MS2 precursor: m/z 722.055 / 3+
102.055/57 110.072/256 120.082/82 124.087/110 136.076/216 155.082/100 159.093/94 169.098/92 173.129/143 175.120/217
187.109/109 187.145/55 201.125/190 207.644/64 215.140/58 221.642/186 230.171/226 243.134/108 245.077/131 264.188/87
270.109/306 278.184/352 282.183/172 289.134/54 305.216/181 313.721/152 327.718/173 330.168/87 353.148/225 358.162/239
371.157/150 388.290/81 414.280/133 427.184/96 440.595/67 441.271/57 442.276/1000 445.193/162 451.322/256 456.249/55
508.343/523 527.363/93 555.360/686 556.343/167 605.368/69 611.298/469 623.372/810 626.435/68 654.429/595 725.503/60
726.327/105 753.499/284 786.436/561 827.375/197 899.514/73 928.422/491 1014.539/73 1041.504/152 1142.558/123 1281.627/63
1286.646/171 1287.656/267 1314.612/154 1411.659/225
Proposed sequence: (+304.21)-HLVVPGDTITTDTGFMR
Posterior probability: 0.99
Monoisotopic mass: 2163.1319 Da | Matched intensity: 54% | Bond coverage: 12 of 16 | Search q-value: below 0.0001 | Protein: Exosome complex component RRP4 (Exosc2, Q8VBV3) | Residues: 25-41 | Neutral mass: 2163.143 Da
Peak identities: 175.120 = y1, 611.298 = y5, 726.327 = y6, 827.375 = y7, 928.422 = y8, 1041.504 = y9, 1142.558 = y10, 1314.612 = y12, 1411.659 = y13, 442.276 = b1, 221.642 = b1(2+), 555.360 = b2, 278.184 = b2(2+), 654.429 = b3, 327.718 = b3(2+), 753.499 = b4, 289.134 = y2-NH3, 414.280 = a1, 527.363 = a2, 626.435 = a3, 725.503 = a4, 155.082 = int. PG, 187.145 = int. TI-CO, 215.140 = int. TI, 270.109 = int. PGD, 330.168 = int. DTI, 371.157 = int. PGDT, 110.072 = imm. H, 120.082 = imm. F, 305.216 = whole tag

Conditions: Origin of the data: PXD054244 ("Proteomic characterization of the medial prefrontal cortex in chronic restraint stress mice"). Species sampled: Mus musculus. The sample: material: medial prefrontal cortex. Proteolysis was carried out with trypsin. Data acquired on Orbitrap Fusion Lumos.